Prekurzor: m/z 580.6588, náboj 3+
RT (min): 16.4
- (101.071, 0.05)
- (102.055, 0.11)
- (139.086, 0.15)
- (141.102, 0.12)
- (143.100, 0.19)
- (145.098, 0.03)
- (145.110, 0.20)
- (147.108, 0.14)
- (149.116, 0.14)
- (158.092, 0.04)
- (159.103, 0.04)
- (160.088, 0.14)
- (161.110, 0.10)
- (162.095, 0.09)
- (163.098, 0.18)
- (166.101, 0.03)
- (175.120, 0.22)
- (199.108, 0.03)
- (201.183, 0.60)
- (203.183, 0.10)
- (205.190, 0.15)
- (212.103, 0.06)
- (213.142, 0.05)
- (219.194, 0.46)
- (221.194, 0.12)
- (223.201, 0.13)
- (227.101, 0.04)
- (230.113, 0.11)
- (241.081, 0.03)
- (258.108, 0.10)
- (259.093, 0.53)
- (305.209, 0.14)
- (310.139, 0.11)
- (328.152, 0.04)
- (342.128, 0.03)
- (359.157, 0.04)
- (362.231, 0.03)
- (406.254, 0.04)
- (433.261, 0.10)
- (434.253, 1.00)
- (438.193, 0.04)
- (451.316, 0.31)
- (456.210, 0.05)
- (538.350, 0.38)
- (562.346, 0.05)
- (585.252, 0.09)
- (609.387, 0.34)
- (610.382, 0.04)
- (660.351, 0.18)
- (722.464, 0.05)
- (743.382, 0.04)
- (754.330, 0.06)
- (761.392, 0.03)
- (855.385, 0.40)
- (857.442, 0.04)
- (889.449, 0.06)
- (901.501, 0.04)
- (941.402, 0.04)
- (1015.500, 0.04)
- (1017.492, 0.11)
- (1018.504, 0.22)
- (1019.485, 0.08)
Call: [iTRAQ8plex]-EPETQELASK[iTRAQ8plex]
How sure: near certain, 99%
Modified residues: an iTRAQ 8-plex tag on the N-terminus and an iTRAQ 8-plex tag on K10
Formula: C61[13C]14H126N18[15N]2O26
Monoisotopic mass: 1738.9563 Da
Mass error: -1.0 ppm
Cleavages seen: 8 of 9
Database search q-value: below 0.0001
Protein match: Purine rich element binding protein B (A0A3Q1EQW5)
Observed mass: 1738.955 Da
Interpreted peaks: b_1 at 434.253, y_2 at 538.350, y_3 at 609.387, y_1 at 451.316, b_6 at 1018.504, b_3 at 660.351, intact tag at 305.209, immonium E at 102.055, int. PETQE at 585.252, b_5 at 889.449, immonium Q at 101.071, int. PETQ at 456.210, y_4 at 722.464, a_1 at 406.254, b_4-H2O at 743.382, int. ETQ at 359.157, b_4 at 761.392

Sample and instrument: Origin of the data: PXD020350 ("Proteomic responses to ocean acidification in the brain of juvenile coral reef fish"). Species of origin: Acanthochromis polyacanthus. Recorded for this sample: material: whole brain; time: juvenile, 5 weeks old; extract: protein, tryptic peptides, SCX fractionated; mixed channels: control and elevated CO2 (short-term, long-term, inter-generational) for sensitive and tolerant parental phenotypes. Cleavage enzyme: trypsin. What were the spectra measured on? Q Exactive HF.